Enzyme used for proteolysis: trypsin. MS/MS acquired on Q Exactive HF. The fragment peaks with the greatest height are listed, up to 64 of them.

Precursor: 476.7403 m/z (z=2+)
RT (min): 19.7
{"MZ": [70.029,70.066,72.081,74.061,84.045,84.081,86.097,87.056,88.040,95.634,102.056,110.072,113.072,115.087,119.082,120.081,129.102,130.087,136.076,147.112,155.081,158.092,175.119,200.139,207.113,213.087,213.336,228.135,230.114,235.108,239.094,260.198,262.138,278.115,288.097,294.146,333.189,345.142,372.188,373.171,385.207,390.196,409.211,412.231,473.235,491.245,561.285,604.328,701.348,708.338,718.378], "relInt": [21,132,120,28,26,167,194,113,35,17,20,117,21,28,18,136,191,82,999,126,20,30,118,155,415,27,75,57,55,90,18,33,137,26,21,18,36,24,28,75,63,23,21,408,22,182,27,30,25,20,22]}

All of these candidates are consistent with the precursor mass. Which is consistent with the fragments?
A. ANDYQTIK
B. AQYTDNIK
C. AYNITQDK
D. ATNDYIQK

Best fit: C
Matched b and y ions: 2 for A, 2 for B, 7 for C and 1 for D.

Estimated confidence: high
Annotated peaks:
| m/z | ion |
|---|---|
| 74.06 | imm. T |
| 84.05 | imm. Q-17 |
| 84.08 | imm. K-17 |
| 86.10 | imm. L/I |
| 87.06 | imm. N |
| 88.04 | imm. D |
| 129.10 | y1-18 |
| 130.09 | y1-17 |
| 136.08 | imm. Y |
| 147.11 | y1 |
| 200.14 | internal NI-28 |
| 207.11 | a2 |
| 228.14 | internal NI |
| 230.11 | internal TQ |
| 235.11 | b2 |
| 262.14 | y2 |
| 278.12 | internal YN |
| 345.14 | internal TQD |
| 372.19 | y3-18 |
| 373.17 | y3-17 |
| 390.20 | y3 |
| 473.24 | y4-18 |
| 491.25 | y4 |
| 604.33 | y5 |
| 701.35 | y6-17 |
| 718.38 | y6 |